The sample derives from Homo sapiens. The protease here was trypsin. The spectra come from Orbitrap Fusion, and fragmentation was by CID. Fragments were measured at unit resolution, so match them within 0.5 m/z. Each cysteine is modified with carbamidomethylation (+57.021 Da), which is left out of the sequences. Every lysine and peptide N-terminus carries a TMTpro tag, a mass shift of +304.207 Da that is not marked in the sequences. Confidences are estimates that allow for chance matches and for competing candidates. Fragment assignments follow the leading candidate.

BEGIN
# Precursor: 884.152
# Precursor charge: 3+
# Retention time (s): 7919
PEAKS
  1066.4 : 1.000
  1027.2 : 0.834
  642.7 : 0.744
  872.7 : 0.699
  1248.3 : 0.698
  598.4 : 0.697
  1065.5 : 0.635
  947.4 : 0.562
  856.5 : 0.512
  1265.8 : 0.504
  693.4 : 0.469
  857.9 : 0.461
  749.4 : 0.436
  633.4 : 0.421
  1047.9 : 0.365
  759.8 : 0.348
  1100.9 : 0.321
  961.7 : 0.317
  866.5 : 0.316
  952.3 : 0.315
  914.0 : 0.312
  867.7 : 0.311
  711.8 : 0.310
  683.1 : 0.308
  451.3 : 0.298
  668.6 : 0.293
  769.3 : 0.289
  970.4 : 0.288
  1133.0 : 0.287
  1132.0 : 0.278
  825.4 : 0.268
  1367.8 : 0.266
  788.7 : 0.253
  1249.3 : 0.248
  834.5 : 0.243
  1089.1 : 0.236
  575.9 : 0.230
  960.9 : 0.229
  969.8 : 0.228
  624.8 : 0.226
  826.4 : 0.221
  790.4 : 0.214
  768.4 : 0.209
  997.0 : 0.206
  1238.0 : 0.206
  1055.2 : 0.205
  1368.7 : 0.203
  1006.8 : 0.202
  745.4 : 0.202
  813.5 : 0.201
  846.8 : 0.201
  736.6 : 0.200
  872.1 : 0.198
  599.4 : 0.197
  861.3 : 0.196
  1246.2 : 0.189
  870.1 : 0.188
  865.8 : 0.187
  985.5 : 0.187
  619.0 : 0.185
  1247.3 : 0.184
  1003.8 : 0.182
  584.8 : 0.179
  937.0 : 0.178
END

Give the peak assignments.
{"451.3": "y1 +K", "598.4": "y2 +F", "825.4": "y4 +NI", "1265.8": "y8", "633.4": "y8(2+)", "749.4": "b4", "642.7": "b9(2+)", "856.5": "b13(2+)", "970.4": "b15(2+) +NN", "1027.2": "b16(2+) +I", "1100.9": "b17(2+) +F", "961.7": "b15-H2O(2+)", "693.4": "b10(2+) or y3-H2O", "599.4": "y2 M+1"}

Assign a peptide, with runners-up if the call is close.
EAMLHLGIDTPTQNNIFK
Match confidence: 99%
Close rivals: -

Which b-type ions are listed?
b4, b9, b13, b15, b16 and b17.

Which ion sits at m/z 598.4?
The m/z 598.4 peak is y2, meaning the last 2 residues (FK), charge 1+.

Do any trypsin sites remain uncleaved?
Zero.